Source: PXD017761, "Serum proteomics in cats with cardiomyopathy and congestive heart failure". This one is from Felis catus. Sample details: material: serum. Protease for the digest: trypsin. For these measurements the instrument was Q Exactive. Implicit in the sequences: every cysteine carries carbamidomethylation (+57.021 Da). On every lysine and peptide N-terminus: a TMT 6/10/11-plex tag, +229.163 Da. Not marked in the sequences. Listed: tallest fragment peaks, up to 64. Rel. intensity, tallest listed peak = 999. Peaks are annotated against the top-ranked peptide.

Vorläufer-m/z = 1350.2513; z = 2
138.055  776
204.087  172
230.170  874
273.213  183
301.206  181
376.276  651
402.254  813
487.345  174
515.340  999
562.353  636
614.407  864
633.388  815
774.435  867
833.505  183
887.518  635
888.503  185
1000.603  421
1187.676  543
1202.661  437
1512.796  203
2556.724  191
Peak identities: 376.276: y1 | 562.353: y2 | 633.388: y3 | 833.505: y5 | 301.206: b1 | 402.254: b2 | 515.340: b3 | 614.407: b4 | 774.435: b5 | 887.518: b6 | 1000.603: b7 | 1202.661: b9 | 1512.796: b11 | 273.213: a1 | 487.345: a3 | 230.170: tag ion
Peptide call: ATLVCLISDFYPSGLTVAWK - confident, 99%
Molecular formula: C121[13C]8H201N25[15N]2O33S
Intensity explained: 83%
Cleavages seen: 13 of 19
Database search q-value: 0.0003